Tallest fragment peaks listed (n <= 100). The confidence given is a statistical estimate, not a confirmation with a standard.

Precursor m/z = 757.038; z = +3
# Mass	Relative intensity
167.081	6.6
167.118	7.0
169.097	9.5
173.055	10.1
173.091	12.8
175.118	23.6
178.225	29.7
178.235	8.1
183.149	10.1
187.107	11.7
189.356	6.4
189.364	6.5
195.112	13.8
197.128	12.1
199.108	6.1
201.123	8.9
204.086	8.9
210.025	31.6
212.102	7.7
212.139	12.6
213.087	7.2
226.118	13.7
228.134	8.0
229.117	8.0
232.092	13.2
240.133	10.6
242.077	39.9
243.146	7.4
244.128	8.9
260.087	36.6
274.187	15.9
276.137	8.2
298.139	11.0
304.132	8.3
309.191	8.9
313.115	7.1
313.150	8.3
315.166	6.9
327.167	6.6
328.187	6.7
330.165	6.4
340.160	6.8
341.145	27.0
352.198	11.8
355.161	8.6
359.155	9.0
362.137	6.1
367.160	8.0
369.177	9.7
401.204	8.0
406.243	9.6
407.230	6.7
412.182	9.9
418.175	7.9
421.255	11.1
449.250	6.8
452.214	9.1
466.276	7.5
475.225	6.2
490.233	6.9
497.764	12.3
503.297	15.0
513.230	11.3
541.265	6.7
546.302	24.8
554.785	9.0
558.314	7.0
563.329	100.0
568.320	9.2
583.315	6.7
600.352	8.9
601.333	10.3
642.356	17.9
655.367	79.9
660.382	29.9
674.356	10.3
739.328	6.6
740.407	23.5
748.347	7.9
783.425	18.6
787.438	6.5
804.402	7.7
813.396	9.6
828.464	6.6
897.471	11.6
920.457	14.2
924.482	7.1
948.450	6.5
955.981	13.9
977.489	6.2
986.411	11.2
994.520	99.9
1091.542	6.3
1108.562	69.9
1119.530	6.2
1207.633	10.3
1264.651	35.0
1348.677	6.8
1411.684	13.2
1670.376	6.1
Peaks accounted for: 175.118 [y1 +R] | 274.187 [y2 +V] | 421.255 [y3 +F] | 558.314 [y4 +H] | 655.367 [y5 +P] | 328.187 [y5++] | 783.425 [y6 +Q] | 897.471 [y7 +N] | 994.520 [y8 +P] | 497.764 [y8++] | 1108.562 [y9 +N] | 554.785 [y9++] | 1207.633 [y10 +V] | 1264.651 [y11 +G] | 1411.684 [y12 +M[+15.9949]] | 813.396 [y14++ +DV] | 920.457 [y16++ +TL] | 955.981 [y17++ +A] | 173.055 [b2 +DG] | 260.087 [b3 +S] | 359.155 [b4 +V] | 977.489 [y8-NH3] | 1091.542 [y9-NH3] | 242.077 [b3-H2O] | 341.145 [b4-H2O] | 412.182 [b5-H2O] | 513.230 [b6-H2O] | 232.092 [a3] | 169.097 [int(SV-H2O)] | 173.091 [int(AT)] | 187.107 [int(SV)] | 201.123 [int(LD-CO)] | 212.102 [int(NP)] | 226.118 [int(QP)] | 229.117 [int(LD)] | 244.128 [int(GSV)] | 304.132 [int(VM[+15.9949]G)] | 315.166 [int(GSVA)] | 330.165 [int(TLD)] | 340.160 [int(PNQ)] | 362.137 [int(DVM[+15.9949])] | 401.204 [int(ATLD)] | 418.175 [int(M[+15.9949]GVN)] | 475.225 [int(LDVM[+15.9949])]
Best candidate: DGSVATLDVM[+15.9949]GVNPNQPHFVR
Reliability: 99%
Order not fixed by the main ion series: D1-G2, T6-L7, D8-V9

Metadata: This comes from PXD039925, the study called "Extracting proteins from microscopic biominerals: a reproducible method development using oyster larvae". The sample derives from Magallana hongkongensis. Conditions of this sample: material: larval shell; time: larva. Digest: trypsin. Fragment spectra were generated by HCD and measured on Orbitrap Fusion Lumos.